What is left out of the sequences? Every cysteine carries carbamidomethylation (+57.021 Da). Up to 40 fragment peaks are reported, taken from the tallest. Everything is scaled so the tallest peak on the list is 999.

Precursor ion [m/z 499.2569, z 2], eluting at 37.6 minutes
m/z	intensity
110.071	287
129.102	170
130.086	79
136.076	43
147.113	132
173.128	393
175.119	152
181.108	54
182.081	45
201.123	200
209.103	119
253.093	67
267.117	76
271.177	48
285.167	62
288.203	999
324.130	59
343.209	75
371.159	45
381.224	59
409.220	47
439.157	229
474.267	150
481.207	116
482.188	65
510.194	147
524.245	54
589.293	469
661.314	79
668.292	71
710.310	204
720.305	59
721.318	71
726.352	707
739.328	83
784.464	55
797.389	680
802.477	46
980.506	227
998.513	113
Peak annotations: {"110.071": "H immonium", "173.128": "a2", "175.119": "y1", "181.108": "int AH-CO", "201.123": "b2", "209.103": "int AH", "253.093": "int HD", "271.177": "y2-NH3", "288.203": "y2", "324.130": "int AHD", "381.224": "a4", "409.220": "b4", "439.157": "int HDAD", "474.267": "y4", "524.245": "b5", "589.293": "y5", "710.310": "b7", "726.352": "y6", "797.389": "y7"}
Rank 1: SLAHDADIR
Chance of being right: 0.99
Modifications: none; Elemental formula: C41H68N14O15; Monoisotopic mass: 996.4989 Da; Precursor error: +0.4 ppm; Intensity explained: 73%; Bonds covered: 6 of 8; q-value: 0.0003; Precursor neutral mass: 996.499 Da; Stretches of unproven order: S1-L2, A6-D7

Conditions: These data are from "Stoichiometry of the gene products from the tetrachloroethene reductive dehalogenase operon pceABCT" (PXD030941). Protease used: trypsin. The experiment used Orbitrap Exploris 480 as its mass spectrometer.